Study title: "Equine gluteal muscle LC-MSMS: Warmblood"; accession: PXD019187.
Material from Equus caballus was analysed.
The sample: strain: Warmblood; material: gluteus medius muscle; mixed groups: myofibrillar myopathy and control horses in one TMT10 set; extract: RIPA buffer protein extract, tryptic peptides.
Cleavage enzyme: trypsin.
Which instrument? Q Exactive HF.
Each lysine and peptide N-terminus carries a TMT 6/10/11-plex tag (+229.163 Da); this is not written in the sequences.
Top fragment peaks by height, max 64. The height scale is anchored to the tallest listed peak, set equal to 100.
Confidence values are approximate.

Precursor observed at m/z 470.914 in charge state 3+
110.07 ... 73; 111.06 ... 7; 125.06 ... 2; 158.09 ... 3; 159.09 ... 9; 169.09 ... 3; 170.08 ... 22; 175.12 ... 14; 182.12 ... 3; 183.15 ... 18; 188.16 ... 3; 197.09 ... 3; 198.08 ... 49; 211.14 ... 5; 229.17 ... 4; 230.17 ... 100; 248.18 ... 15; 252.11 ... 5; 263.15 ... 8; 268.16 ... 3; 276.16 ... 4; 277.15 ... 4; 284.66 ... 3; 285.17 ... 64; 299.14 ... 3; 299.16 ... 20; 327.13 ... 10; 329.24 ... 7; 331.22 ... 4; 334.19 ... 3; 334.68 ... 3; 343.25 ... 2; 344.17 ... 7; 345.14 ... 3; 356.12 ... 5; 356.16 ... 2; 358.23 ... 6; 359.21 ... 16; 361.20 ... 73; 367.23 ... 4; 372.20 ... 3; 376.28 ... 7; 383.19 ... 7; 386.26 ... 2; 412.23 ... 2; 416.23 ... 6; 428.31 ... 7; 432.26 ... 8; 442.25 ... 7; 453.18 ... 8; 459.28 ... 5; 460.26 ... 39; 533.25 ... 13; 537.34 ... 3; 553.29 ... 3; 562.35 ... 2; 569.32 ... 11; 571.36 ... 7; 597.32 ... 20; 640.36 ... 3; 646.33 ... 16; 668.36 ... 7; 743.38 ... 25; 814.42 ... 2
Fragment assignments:
mz,ion
110.07,imm H
158.09,y1-NH3
159.09,imm W
175.12,y1
183.15,internal-PL-CO
211.14,internal-PL
230.17,whole tag
268.16,internal-PLG
299.16,b3^2
331.22,a1
334.68,b4^2
344.17,y2-NH3
359.21,b1
361.20,y2
372.20,y6^2
383.19,internal-PLGD
432.26,a2
442.25,b2-H2O
460.26,b2
533.25,y4
569.32,a3
597.32,b3
640.36,a4
646.33,y5
668.36,b4
743.38,y6
814.42,y7
Assignment: ETHAPLGDWR, probability 0.99
Monoisotopic mass: 1409.7255 Da
Share of listed intensity explained: 63%
Cleavages seen: 8 of 9
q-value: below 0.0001
Neutral mass: 1409.720 Da
Residues the ladder does not order: G7-D8